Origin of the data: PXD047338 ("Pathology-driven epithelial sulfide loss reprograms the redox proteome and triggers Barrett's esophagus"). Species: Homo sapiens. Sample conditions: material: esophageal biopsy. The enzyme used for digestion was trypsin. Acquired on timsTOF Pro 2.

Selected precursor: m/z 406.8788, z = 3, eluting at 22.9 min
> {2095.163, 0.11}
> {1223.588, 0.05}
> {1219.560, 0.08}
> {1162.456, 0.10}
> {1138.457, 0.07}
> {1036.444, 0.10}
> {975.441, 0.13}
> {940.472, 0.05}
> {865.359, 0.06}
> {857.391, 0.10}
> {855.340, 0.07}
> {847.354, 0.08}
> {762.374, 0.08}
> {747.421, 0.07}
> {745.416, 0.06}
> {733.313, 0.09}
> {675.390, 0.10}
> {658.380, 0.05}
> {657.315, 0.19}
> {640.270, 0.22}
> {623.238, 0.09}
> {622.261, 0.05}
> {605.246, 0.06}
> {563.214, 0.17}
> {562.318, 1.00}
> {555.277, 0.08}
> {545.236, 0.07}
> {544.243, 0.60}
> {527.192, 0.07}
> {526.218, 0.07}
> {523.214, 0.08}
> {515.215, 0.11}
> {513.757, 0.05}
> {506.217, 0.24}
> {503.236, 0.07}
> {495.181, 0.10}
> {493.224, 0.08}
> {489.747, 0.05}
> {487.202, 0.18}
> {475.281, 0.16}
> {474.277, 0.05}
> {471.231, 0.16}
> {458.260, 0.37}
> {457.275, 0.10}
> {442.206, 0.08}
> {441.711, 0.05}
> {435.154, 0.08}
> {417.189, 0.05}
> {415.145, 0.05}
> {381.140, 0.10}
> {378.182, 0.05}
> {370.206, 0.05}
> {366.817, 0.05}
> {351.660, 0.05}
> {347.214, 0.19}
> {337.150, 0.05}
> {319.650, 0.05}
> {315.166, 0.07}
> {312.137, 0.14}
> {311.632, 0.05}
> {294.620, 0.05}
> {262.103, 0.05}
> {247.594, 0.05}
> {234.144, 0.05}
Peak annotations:
m/z 234.14: y2
m/z 475.28: y4
m/z 562.32: y5
m/z 544.24: b6
m/z 657.32: b7
m/z 457.28: y4-H2O
m/z 458.26: y4-NH3
m/z 658.38: y6-NH3
m/z 526.22: b6-H2O
m/z 315.17: KGE internal
Match: GKGEGDLSQLSK
Confidence in the match: fairly high, 90%
Lower-ranked matches: none close
Modified residues: none
Theoretical neutral mass: 1217.6252 Da
Mass error: -8.7 ppm
Bonds covered: 4 of 11
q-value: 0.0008
From protein: Spliceosome-associated protein CWC15 homolog (CWC15, Q9P013)
Position in protein: 17-28
Protein's organism: Homo sapiens
Precursor neutral mass: 1217.615 Da
Order taken from the database: G1-D6, Q9-L10, S11-K12